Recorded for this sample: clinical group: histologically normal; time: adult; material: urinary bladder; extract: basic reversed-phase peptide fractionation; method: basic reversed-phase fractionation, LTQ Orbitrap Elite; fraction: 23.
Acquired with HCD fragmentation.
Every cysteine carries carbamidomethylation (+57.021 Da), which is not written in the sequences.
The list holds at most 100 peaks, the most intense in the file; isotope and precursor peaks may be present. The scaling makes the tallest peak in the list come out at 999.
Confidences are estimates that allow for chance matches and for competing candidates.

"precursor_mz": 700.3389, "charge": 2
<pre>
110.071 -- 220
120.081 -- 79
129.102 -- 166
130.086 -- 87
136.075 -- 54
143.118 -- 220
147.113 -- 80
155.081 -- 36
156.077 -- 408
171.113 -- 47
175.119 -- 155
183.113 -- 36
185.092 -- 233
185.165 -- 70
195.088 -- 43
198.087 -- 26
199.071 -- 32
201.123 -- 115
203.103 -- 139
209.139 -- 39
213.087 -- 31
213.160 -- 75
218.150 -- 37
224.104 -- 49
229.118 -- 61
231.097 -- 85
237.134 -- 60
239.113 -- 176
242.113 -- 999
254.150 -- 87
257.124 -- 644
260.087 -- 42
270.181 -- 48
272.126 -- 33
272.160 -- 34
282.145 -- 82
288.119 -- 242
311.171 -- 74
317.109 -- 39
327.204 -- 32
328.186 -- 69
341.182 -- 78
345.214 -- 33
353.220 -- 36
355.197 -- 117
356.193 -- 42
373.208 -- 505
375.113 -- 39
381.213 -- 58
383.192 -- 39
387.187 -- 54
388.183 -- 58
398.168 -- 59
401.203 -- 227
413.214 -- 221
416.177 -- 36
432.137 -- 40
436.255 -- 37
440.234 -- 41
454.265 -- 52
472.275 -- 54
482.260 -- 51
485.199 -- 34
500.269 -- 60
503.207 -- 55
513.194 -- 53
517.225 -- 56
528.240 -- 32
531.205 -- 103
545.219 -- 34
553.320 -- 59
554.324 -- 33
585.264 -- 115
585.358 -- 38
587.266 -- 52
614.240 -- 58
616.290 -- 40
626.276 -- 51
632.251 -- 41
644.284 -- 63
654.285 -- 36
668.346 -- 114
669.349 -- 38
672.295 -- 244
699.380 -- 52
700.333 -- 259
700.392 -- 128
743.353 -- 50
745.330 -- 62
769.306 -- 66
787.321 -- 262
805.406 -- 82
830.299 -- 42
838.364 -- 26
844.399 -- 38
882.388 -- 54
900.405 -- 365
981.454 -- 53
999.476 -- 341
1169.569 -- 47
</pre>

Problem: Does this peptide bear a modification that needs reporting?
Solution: Yes. The peptide carries the following: acetylation on the N-terminus.

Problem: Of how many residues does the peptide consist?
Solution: Number of residues: 14.

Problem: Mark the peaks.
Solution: 257.124 (y2), 373.208 (a4), 156.077 (y1), 900.405 (y9), 999.476 (y10), 787.321 (y8), 672.295 (y7), 401.203 (b4), 413.214 (y4), 110.071 (imm. H), 239.113 (y2-H2O), 585.264 (y6), 328.186 (int(VLD)), 769.306 (y8-H2O), 500.269 (b5), 472.275 (a5), 882.388 (y9-H2O), 482.260 (b5-H2O), 260.087 (int(DSG)), 356.193 (y3), 317.109 (int(SGDG)), 375.113 (int(DSGD)), 383.192 (b4-H2O), 654.285 (y7-H2O), 272.126 (int(DGV)), 528.240 (y5)

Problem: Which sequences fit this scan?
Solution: [Acetyl]-TTGVVLDSGDGVTH
Estimated confidence: 99%

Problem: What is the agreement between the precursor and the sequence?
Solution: Computed m/z 700.3386, giving +0.4 ppm error.

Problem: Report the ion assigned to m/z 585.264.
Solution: The ion at m/z 585.264 is y6, corresponding to the last 6 residues (GDGVTH), charge 1+.

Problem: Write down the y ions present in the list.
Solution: y1, y2, y3, y4, y5, y6, y7, y8, y9 and y10.

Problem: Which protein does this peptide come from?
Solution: Beta-centractin (ACTR1B, P42025), residues 153 to 166 (not unique: other genes encoding it, 1).